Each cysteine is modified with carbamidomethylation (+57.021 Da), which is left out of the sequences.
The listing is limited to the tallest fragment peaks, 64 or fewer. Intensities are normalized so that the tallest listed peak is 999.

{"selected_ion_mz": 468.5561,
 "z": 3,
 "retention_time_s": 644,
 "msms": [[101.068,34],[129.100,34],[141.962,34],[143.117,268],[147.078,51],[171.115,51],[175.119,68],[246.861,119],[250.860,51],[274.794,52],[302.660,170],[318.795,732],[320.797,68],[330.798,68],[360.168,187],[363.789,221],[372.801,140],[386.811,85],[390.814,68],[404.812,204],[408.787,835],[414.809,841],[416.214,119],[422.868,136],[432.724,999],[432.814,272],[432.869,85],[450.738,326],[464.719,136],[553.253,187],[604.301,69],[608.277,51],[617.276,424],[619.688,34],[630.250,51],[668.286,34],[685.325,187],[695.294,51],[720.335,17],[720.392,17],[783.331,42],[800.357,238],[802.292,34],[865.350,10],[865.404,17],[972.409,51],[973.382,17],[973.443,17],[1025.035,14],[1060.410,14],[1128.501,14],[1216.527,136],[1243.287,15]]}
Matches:
* GLQDRDDGDKER (0.99)
Theoretical neutral mass: 1402.6437 Da
Precursor mass error: +2.0 ppm
Explained intensity: 26%
Bonds covered: 6 of 11
Protein match: Alpha-L-arabinofuranosidase (CEY00_Acc07516, A0A2R6RCB0)
Position in protein: 202-213
Species: Actinidia chinensis
Observed mass: 1402.646 Da
Order taken from the database: G1-L2, D4-D6, G8-D9, K10-E11
Annotation: 143.117 [a2], 171.115 [b2], 175.119 [y1], 302.660 [y5^2+], 360.168 [y6^2+], 553.253 [y9^2+], 604.301 [y5], 608.277 [y10-18^2+], 617.276 [y10^2+], 685.325 [b6], 783.331 [b7-17], 800.357 [b7], 972.409 [b9], 973.443 [y8-17], 1216.527 [y10-17]

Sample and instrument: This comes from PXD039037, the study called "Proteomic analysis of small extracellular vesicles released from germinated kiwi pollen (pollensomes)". Source species: Actinidia chinensis. EVs pelleted by ultracentrifugation (100000 g) from germination medium, lysed in RIPA, S-trap trypsin digestion, RP-HPLC (C18 microflow) on TripleTOF 6600+, data-dependent acquisition (Top 30). Conditions of this sample: material: extracellular vesicles from pollen; treatment: germinated pollen; medium: germination medium (10% sucrose, boric acid, calcium nitrate). Proteolysis: trypsin. MS/MS acquired on TripleTOF 6600.